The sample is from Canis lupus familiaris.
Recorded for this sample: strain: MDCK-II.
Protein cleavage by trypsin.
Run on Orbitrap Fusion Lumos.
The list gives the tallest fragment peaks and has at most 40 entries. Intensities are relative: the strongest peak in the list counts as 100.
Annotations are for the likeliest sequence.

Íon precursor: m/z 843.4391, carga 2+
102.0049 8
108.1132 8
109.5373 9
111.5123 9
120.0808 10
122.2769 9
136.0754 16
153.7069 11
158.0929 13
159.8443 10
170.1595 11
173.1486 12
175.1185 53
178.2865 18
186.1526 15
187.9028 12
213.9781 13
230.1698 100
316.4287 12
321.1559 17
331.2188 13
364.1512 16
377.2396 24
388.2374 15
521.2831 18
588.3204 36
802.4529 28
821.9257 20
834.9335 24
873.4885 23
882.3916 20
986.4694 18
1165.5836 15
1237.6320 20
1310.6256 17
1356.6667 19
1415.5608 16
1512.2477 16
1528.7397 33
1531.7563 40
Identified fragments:
y1	175.1185
y4	521.2831
b1	331.2188
b2	388.2374
b4	588.3204
b6	802.4529
b7	873.4885
b9	1165.5836
y1-NH3	158.0929
precursor-NH3++	834.9335
internal AYE	364.1512
immonium F	120.0808
immonium Y	136.0754
intact tag	230.1698
Match: [TMT6plex]-TGAELTAYEAFQR
Confidence: firm, 99%
Also possible: none
Molecular formula: C72[13C]4H117N18[15N]O24 | Monoisotopic mass: 1684.8623 Da | Precursor mass error: +0.8 ppm | Matched intensity: 48% | Bonds covered: 7 of 12 | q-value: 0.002 | Precursor neutral mass: 1684.864 Da | Order taken from the database: A3-E4, L5-T6, Y8-E9, A10-Q12